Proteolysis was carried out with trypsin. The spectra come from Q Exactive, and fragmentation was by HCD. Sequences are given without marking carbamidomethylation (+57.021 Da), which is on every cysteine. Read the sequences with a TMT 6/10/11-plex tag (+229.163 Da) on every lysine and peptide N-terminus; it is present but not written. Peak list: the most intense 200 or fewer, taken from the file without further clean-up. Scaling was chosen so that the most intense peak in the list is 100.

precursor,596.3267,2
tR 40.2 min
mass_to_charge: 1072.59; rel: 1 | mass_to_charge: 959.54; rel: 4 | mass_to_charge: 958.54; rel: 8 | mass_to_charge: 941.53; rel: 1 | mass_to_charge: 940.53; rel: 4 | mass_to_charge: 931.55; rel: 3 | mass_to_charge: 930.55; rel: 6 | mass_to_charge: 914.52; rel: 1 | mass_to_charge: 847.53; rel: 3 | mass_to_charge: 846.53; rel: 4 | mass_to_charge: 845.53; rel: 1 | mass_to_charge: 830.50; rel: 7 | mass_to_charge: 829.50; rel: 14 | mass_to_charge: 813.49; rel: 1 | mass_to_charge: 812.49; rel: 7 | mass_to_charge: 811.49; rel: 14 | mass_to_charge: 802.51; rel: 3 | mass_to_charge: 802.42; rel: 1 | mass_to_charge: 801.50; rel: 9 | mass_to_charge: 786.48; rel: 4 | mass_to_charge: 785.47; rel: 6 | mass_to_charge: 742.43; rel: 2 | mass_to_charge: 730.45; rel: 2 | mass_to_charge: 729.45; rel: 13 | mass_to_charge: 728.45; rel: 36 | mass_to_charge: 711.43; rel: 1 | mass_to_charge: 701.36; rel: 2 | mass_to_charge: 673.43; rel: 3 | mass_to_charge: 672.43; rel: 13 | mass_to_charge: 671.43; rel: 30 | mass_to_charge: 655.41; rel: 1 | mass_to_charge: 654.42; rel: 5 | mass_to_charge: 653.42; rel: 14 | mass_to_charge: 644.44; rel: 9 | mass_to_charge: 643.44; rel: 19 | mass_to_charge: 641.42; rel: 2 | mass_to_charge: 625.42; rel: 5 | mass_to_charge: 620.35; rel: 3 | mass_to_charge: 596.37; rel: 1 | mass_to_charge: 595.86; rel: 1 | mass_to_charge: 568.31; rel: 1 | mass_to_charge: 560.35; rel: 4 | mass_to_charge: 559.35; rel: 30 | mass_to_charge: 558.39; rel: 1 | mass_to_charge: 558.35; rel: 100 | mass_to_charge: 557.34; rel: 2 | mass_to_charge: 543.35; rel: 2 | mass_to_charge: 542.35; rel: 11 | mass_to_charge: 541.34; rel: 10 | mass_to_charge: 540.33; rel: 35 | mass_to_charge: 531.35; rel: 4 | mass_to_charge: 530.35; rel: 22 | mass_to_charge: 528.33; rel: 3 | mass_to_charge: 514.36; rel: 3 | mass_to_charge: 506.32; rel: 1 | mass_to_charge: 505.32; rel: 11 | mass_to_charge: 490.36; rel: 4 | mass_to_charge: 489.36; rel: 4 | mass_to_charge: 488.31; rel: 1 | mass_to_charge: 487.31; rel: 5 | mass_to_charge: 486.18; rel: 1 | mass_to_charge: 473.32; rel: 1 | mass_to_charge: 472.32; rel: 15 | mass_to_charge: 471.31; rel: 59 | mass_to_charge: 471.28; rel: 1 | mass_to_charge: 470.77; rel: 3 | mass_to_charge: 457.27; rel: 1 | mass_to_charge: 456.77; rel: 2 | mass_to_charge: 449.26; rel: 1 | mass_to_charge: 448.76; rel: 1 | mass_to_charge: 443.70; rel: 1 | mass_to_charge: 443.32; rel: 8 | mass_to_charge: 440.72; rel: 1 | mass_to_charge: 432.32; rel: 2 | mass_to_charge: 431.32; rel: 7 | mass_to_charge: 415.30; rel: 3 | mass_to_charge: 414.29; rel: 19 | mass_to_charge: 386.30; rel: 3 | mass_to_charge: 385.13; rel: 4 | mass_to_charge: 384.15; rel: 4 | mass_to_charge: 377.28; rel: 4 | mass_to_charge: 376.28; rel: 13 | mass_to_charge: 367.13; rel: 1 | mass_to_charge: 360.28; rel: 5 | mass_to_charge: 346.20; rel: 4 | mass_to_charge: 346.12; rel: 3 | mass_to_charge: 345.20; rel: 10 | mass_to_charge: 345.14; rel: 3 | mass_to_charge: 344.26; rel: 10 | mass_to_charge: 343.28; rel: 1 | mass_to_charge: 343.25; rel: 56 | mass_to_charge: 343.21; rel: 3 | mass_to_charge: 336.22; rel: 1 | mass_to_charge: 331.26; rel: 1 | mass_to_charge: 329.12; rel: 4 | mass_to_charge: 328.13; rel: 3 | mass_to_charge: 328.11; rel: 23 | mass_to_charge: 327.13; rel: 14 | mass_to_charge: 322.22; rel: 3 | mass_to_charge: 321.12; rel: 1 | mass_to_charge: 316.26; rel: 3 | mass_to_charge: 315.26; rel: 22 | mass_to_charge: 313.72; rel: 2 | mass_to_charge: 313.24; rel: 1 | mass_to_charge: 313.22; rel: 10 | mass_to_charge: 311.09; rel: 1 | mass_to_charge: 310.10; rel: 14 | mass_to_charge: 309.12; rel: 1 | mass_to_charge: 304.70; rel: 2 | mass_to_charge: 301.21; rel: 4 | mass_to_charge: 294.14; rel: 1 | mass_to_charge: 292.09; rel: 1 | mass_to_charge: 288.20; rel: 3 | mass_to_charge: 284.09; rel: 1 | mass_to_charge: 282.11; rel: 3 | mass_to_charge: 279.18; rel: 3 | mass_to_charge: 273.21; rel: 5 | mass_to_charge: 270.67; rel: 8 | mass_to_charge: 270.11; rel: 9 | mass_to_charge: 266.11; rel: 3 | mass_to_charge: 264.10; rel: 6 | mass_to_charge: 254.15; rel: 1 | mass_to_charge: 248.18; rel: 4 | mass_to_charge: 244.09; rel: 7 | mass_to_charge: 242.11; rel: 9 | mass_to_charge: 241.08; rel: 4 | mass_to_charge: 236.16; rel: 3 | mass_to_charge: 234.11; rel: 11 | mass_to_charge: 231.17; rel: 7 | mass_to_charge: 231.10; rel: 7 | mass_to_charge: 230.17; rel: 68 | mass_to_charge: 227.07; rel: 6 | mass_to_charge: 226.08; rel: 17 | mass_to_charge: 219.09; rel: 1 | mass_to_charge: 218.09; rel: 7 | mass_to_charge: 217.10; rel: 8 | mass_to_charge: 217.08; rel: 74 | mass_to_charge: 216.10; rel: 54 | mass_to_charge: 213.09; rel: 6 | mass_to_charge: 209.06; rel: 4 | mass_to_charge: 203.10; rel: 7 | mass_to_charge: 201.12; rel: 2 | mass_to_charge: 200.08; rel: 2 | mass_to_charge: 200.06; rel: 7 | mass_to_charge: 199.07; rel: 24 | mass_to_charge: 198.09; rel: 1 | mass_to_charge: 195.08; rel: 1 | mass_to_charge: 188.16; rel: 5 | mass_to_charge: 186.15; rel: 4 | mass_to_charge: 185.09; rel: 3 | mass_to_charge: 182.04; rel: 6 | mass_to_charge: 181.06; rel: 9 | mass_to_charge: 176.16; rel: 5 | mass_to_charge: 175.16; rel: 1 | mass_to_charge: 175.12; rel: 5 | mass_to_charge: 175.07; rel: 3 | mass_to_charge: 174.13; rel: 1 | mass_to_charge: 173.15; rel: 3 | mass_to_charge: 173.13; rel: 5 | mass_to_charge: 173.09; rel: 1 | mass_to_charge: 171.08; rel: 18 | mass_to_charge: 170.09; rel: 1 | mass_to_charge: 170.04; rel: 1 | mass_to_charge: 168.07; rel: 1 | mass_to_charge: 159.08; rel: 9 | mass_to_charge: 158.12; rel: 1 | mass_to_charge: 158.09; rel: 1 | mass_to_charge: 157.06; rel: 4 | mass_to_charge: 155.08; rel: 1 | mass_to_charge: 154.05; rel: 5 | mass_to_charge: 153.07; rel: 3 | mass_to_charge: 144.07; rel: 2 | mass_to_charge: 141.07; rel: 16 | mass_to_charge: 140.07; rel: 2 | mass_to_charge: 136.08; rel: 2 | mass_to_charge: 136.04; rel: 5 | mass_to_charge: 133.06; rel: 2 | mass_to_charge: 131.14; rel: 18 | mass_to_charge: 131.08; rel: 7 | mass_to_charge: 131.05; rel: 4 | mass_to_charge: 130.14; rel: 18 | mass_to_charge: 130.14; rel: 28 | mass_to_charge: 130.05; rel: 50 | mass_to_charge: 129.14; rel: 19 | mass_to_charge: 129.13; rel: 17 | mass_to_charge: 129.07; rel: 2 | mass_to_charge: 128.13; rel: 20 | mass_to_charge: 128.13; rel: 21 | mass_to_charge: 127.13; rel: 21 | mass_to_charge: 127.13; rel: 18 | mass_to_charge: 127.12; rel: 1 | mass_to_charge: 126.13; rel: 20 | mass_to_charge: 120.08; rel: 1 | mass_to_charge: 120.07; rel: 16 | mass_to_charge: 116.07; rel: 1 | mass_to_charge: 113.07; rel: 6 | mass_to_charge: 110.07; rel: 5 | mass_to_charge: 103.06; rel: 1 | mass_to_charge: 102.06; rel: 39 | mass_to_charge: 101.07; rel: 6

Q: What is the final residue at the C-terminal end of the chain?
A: T = threonine.

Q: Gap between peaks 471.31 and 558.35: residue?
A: Observed difference: 87.04. Matching residue: serine (S). Residue mass: 87.03.

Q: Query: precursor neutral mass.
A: 1190.639 Da, obtained as 2 × (m/z − 1.00728).

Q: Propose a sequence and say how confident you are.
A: LQSIGTENT (very high, 99%)

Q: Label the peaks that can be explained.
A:
120.07	y1
234.11	y2
343.25	b1
471.31	b2
558.35	b3
671.43	b4
728.45	b5
829.50	b6
958.54	b7
1072.59	b8
102.06	y1-H2O
216.10	y2-H2O
217.08	y2-NH3
345.14	y3-H2O
346.12	y3-NH3
540.33	b3-H2O
653.42	b4-H2O
711.43	b5-NH3
811.49	b6-H2O
940.53	b7-H2O
315.26	a1
443.32	a2
530.35	a3
643.44	a4
801.50	a6
930.55	a7
131.08	int. GT-CO
141.07	int. GT-H2O
159.08	int. GT
173.13	int. SI-CO
201.12	int. SI
203.10	int. TE-CO
213.09	int. TE-H2O
226.08	int. EN-H2O
231.10	int. TE
244.09	int. EN
101.07	imm. Q
230.17	cleaved tag
126.13	reporter ion
127.12	reporter ion
127.13	reporter ion
127.13	reporter ion
128.13	reporter ion
128.13	reporter ion
129.13	reporter ion
129.14	reporter ion
130.14	reporter ion
130.14	reporter ion
131.14	reporter ion
103.06	y1-H2O 13C
174.13	int. SI-CO 13C
217.10	y2-H2O 13C
218.09	y2-NH3 13C
219.09	y2-NH3 13C2
231.17	cleaved tag 13C
316.26	a1 13C
344.26	b1 13C
472.32	b2 13C
473.32	b2 13C2
531.35	a3 13C
541.34	b3-H2O 13C
559.35	b3 13C
560.35	b3 13C2
644.44	a4 13C
654.42	b4-H2O 13C
672.43	b4 13C
673.43	b4 13C2
729.45	b5 13C
730.45	b5 13C2
802.51	a6 13C
812.49	b6-H2O 13C
813.49	b6-H2O 13C2
830.50	b6 13C
931.55	a7 13C
941.53	b7-H2O 13C
959.54	b7 13C

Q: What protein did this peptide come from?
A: Fructose-bisphosphate aldolase A (Aldoa, P05064), residues 44 to 52 (shared; other genes: 2).

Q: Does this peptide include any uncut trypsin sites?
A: No missed sites.

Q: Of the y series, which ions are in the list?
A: y1 and y2.